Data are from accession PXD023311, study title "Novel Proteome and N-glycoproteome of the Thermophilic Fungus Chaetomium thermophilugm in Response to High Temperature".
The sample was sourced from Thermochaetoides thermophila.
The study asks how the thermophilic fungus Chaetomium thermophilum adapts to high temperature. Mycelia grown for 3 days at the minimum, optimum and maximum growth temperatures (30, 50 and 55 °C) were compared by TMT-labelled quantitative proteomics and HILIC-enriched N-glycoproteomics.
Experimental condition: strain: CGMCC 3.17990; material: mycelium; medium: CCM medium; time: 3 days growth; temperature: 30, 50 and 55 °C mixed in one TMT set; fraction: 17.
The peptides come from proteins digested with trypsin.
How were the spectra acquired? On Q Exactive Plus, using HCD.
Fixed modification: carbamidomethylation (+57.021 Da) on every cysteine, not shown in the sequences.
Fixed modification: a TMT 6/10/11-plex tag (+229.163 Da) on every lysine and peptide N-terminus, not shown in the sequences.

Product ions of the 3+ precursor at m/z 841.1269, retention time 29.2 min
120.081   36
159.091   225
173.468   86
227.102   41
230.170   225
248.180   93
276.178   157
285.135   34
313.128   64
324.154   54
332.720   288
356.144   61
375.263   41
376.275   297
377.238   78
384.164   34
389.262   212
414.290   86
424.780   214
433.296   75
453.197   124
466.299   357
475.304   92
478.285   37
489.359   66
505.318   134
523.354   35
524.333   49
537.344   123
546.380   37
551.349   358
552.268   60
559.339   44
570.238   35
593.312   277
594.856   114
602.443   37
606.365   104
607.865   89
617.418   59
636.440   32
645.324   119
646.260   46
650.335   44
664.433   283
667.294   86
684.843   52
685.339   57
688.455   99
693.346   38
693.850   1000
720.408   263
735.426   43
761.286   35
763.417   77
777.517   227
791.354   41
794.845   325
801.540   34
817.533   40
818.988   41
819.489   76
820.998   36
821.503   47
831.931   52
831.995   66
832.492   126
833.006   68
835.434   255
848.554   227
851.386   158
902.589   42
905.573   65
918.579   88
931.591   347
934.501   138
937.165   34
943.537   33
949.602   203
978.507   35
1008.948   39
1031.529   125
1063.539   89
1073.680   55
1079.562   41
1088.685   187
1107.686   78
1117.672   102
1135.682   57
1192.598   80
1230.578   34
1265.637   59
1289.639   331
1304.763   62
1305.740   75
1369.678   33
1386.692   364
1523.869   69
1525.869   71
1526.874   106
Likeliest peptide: IAHLLATWPPEEVDNTEK
Posterior probability: 99%
PTMs: only the fixed ones
Calculated monoisotopic mass: 2520.3630 Da
Share of listed intensity explained: 66%
Cleavages seen: 16 of 17
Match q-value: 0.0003
Organism: Chaetomium thermophilum
Measured neutral mass: 2520.359 Da
Peak identities: 376.28: y1, 505.32: y2, 606.37: y3, 720.41: y4, 835.43: y5, 934.50: y6, 1063.54: y7, 1192.60: y8, 1289.64: y9, 645.32: y9^2+, 1386.69: y10, 693.85: y10^2+, 414.29: b2, 551.35: b3, 276.18: b3^2+, 664.43: b4, 332.72: b4^2+, 777.52: b5, 389.26: b5^2+, 848.55: b6, 424.78: b6^2+, 949.60: b7, 475.30: b7^2+, 1135.68: b8, 1369.68: y10-NH3, 684.84: y10-H2O^2+, 685.34: y10-NH3^2+, 931.59: b7-H2O, 466.30: b7-H2O^2+, 1117.67: b8-H2O, 559.34: b8-H2O^2+, 607.87: b9-H2O^2+, 523.35: a3, 636.44: a4, 1107.69: a8, 227.10: internal PE, 324.15: internal PPE, 356.14: internal PEE, 453.20: internal PPEE, 552.27: internal PPEEV, 570.24: internal PEEVD, 667.29: internal PPEEVD, 159.09: imm W, 230.17: cleaved tag